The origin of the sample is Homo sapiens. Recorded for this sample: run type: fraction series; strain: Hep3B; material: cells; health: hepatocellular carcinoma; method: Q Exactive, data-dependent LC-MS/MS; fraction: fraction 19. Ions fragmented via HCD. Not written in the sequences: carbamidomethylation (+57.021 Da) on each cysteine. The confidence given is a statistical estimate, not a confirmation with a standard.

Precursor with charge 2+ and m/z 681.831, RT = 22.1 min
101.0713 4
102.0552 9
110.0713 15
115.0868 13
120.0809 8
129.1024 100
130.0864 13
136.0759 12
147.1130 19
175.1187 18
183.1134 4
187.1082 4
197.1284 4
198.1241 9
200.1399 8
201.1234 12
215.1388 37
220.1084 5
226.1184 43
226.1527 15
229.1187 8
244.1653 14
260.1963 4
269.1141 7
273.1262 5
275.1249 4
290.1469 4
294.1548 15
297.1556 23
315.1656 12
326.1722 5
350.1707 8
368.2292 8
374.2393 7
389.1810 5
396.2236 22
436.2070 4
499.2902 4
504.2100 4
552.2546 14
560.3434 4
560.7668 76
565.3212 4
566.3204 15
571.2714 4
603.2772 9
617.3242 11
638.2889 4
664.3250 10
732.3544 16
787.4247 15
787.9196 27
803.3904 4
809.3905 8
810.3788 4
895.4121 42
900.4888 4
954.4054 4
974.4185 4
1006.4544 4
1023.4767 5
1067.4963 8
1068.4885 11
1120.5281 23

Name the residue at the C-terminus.
Lysine, written K.

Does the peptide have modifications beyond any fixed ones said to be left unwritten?
None to report.

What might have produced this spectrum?
ELPQYDQDNLK (firm)

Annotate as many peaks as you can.
129.1024 -> y_1-H2O, 560.7668 -> y_9²⁺, 895.4121 -> y_7, 215.1388 -> a_2, 1120.5281 -> y_9, 147.1130 -> y_1, 732.3544 -> y_6, 552.2546 -> y_9-NH3²⁺, 130.0864 -> y_1-NH3, 136.0759 -> Y immonium, 617.3242 -> y_5, 102.0552 -> a_1, 374.2393 -> y_3, 1023.4767 -> y_8, 389.1810 -> PQY internal, 260.1963 -> y_2, 101.0713 -> Q immonium, 504.2100 -> PQYD internal, 1006.4544 -> y_8-NH3

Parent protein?
E3 ubiquitin-protein ligase listerin (LTN1, O94822), residues 1411 to 1421.

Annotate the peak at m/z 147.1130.
Assignment for m/z 147.1130: y_1, i.e. the last residue (K), charge 1+.

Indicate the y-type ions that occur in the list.
y1, y2, y3, y5, y6, y7, y8 and y9.